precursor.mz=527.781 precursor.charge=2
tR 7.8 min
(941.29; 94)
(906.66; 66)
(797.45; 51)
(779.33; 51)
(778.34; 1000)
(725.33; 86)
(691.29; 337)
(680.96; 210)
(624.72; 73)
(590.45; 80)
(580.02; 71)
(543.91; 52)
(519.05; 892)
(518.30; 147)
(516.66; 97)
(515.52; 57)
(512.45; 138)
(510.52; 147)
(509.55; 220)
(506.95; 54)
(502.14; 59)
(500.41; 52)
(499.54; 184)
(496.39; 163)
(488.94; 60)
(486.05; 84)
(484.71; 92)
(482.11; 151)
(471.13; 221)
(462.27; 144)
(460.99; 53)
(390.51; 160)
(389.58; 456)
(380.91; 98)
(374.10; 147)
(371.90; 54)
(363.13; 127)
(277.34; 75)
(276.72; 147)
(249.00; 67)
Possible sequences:
#1 IYSTTDKAR | very high
Modifications: none
Calculated mass: 1053.5455 Da
Intensity explained: 56%
Bonds covered: 4 of 8
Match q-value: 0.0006
Protein's organism: Trichococcus patagoniensis
Observed mass: 1053.547 Da
Order not shown by the fragments: T4-D6, K7-R9
Fragment matches: 374.10 y3, 691.29 y6, 778.34 y7, 389.58 y7++, 941.29 y8, 680.96 b6, 462.27 y8-H2O++, 249.00 a2, 471.13 y8++ or y4-H2O, 519.05 parent-H2O++, 779.33 y7 iso1

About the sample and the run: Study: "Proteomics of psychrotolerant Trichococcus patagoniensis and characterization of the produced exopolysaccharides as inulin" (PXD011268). The sample comes from Trichococcus patagoniensis. Experimental condition: strain: DSM 18806T; material: cells; treatment: growth at 0 °C; extract: French press lysate, in-gel tryptic digest; fraction: gel slice b. The digesting enzyme was trypsin. Fragmentation: CID; instrument: LTQ Orbitrap. MS2 resolution: low (0.5 m/z tolerance).